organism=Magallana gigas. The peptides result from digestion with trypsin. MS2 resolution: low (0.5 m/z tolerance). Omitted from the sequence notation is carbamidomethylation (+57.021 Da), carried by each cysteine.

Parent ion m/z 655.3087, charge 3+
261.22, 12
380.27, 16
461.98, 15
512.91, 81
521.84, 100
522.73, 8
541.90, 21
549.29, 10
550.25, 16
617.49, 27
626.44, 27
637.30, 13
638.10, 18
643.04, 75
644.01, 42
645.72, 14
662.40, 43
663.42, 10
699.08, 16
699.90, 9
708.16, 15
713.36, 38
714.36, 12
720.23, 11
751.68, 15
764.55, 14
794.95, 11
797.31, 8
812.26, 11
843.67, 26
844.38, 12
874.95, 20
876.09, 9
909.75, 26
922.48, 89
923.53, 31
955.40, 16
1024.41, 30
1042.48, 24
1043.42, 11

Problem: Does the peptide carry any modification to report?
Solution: Negative.

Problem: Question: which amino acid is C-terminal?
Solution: Lysine (K).

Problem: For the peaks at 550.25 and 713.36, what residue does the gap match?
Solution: Observed difference: 163.11. Matching residue: tyrosine (Y). Residue mass: 163.06.

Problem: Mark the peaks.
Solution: 261.22 y(2) +NK, 550.25 y(5) +SSD, 713.36 y(6) +Y, 844.38 y(7) +M, 1042.48 y(9) +PT, 521.84 y(9)++, 549.29 b(4), 662.40 b(5) +I, 380.27 b(6)++ +P, 922.48 b(7) +Y, 461.98 b(7)++, 626.44 b(10)++ +PTM, 751.68 b(12)++ +YS, 794.95 b(13)++ +S, 1024.41 y(9)-H2O, 512.91 y(9)-H2O++, 643.04 y(11)-H2O++, 617.49 b(10)-H2O++, 708.16 b(11)++ or y(12)++, 663.42 b(5) isotope, 714.36 y(6) isotope, 923.53 b(7) isotope, 1043.42 y(9) isotope

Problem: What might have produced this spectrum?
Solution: {"KQYEIPYPTMYSSDNK": "very strong"}

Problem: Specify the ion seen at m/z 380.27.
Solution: At m/z 380.27 the ion is b(6)++, which denotes the first 6 residues (KQYEIP), charge 2+.

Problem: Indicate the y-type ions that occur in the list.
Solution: y2, y5, y6, y7 and y9.